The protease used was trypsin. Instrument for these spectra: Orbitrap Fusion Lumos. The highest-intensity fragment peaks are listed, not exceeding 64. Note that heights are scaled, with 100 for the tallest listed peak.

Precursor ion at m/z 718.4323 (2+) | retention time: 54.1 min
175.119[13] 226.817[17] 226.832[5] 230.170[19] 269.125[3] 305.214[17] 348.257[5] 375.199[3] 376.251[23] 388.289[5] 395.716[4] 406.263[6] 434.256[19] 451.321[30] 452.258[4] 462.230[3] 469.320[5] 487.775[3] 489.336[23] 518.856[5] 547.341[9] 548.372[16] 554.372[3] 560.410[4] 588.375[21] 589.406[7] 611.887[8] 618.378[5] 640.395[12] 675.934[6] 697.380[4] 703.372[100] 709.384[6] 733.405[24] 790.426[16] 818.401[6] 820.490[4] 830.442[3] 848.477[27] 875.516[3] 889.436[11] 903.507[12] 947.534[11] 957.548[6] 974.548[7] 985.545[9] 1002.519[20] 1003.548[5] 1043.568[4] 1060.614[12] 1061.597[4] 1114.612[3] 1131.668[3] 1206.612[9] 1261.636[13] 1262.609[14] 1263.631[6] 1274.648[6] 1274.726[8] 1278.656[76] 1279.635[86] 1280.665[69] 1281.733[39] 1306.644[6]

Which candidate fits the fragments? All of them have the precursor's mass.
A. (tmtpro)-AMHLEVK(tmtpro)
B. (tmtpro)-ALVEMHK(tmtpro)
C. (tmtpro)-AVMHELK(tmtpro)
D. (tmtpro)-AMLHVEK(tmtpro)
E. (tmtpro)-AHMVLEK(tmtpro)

Best fit: B

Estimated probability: 0.90
Fragment annotation:
ion	m/z
y1	451.321
b2	489.336
b1	376.251
y2	588.375
intact tag	305.214
y6	1060.614
y5	947.534
b6	985.545
a6	957.548
a1	348.257
a3	560.410
y4-H2O	830.442